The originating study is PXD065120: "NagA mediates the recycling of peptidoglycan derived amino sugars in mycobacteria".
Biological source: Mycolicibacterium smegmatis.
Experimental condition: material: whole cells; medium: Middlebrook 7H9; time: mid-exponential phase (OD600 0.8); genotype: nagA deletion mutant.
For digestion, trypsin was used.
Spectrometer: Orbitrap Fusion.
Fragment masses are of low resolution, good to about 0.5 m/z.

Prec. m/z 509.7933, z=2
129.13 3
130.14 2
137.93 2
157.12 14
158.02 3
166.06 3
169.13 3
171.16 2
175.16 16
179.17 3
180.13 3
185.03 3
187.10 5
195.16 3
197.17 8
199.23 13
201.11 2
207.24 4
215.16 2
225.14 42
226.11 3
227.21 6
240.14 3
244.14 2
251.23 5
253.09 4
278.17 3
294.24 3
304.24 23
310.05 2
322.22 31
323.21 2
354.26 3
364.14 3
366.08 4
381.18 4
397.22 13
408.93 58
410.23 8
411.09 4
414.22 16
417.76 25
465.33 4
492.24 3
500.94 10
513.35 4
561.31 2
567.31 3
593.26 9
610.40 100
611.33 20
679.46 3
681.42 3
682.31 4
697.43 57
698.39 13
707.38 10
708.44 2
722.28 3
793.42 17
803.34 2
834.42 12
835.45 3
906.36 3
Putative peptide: AIHSPVPAAR (0.99)
Modified residues: none | Formula: C45H75N15O12 | Theoretical neutral mass: 1017.5720 Da | Intensity explained: 66% | Backbone bonds with an ion: 6 of 9 | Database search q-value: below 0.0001 | Protein: 2-dehydro-3-deoxy-phosphogluconate aldolase (eda, A0QP88) | Protein positions: 143-152 | Order not shown by the fragments: A1-I2, P7-A9
Peaks accounted for:
175.16 → y1 +R
414.22 → y4 +PAA
513.35 → y5 +V
610.40 → y6 +P
697.43 → y7 +S
834.42 → y8 +H
417.76 → y8(2+)
322.22 → b3 +AIH
397.22 → y4-NH3
679.46 → y7-H2O
408.93 → y8-H2O(2+)
304.24 → b3-H2O
294.24 → a3
381.18 → a4
157.12 → a2 or y1-H2O
500.94 → prec-H2O(2+)
611.33 → y6 iso1
698.39 → y7 iso1
835.45 → y8 iso1